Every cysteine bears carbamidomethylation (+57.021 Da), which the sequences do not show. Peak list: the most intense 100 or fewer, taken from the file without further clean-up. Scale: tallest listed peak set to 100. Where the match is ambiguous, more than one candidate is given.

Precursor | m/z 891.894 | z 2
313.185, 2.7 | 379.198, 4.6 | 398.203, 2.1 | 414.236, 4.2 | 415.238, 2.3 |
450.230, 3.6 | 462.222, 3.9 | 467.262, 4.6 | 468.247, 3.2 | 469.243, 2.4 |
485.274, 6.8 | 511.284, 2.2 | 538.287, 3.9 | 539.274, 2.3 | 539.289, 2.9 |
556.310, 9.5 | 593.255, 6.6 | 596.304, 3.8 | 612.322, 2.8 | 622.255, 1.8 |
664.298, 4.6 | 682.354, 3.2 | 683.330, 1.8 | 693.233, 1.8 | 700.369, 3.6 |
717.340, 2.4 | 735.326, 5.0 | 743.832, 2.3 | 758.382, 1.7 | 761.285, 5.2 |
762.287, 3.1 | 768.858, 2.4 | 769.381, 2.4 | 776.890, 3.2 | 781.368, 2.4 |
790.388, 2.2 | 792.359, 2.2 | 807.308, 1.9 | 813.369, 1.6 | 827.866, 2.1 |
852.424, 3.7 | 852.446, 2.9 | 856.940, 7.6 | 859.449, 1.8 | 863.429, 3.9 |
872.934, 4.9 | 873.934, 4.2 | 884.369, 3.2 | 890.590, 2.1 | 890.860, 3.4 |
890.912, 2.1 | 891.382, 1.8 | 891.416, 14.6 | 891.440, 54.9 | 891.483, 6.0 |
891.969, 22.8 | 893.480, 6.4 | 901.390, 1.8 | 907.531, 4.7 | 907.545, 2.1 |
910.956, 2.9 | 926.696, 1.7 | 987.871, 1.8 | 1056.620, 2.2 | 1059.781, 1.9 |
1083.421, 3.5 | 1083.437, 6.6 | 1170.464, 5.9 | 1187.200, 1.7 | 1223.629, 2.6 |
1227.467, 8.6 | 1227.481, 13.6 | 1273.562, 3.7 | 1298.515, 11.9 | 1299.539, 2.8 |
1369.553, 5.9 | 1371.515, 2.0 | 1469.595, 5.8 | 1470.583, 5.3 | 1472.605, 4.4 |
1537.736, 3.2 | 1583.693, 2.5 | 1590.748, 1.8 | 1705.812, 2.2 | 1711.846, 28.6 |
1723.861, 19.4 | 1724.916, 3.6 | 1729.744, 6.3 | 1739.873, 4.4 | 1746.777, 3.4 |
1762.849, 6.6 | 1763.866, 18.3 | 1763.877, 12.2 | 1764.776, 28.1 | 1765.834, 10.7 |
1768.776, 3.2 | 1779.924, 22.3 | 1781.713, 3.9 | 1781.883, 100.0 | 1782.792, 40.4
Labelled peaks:
y4: 462.222
y5: 593.255
y6: 664.298
y7: 735.326
y10: 1083.421
y11: 1170.464
y12: 1227.481
y13: 1298.515
y14: 1369.553
y16: 1583.693
y16(2+): 792.359
y17(2+): 827.866
b3: 313.185
b4: 414.236
b5: 485.274
b6: 556.310
b8: 700.369
b5-H2O: 467.262
b5-NH3: 468.247
b6-NH3: 539.274
b7-NH3: 596.304
b8-H2O: 682.354
b8-NH3: 683.330
prec: 1782.792
b4 M+1: 415.238
Top hit: QAITAAGSGCMAAMDAEK
Conf.: firm, 99%
Also possible: none
Modified residues: only the fixed ones; Chemical formula: C70H119N21O27S3; Intensity explained: 22%; From protein: Thioredoxin reductase (trxB, A0A3M7TGU9); Measured neutral mass: 1781.773 Da; Residues the ladder does not order: G9-M11, D15-K18

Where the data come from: The biological source of the sample is Chryseobacterium nematophagum. Experimental condition: material: culture supernatant (secreted proteins); genotype: wild type; time: overnight culture; extract: TCA precipitation. The peptides come from proteins digested with trypsin. The mass spectrometer used for acquisition was timsTOF HT.